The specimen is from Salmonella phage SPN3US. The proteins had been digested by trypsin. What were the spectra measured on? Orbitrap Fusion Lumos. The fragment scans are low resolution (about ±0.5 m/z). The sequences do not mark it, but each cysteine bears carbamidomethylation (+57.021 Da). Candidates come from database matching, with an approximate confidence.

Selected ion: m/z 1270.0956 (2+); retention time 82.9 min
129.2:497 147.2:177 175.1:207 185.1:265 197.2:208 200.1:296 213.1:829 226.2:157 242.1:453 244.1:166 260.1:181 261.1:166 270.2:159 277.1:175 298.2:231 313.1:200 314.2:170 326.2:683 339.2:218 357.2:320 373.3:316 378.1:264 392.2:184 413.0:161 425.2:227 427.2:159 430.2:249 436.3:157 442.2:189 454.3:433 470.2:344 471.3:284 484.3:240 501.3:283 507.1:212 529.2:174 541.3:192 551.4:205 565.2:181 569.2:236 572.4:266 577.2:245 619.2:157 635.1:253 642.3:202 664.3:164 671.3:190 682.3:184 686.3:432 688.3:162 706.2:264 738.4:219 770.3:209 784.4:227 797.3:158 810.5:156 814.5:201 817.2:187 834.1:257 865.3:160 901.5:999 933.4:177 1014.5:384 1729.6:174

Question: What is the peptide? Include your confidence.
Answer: AQDDM(ox)EQVYDQWLSQNAQLIK
Probability: 0.99

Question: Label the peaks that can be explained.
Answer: y1 147.2, b2 200.1, y2-H2O 242.1, y2 260.1, b3-NH3 298.2, y3 373.3, b4-NH3 413.0, b4 430.2, y4-NH3 484.3, y4 501.3, y5 572.4, b5 577.2, y6 686.3, b6-H2O 688.3, b6 706.2, y7-NH3 797.3, y7 814.5, b7-NH3 817.2, y8 901.5, b8 933.4, y9 1014.5

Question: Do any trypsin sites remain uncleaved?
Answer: Missed cleavages: none.

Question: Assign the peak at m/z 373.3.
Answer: m/z 373.3 is identified as y3, representing the last 3 residues (LIK), charge 1+.

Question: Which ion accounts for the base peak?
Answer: The signal at m/z 901.5 is annotated y8: the last 8 residues (SQNAQLIK), charge 1+.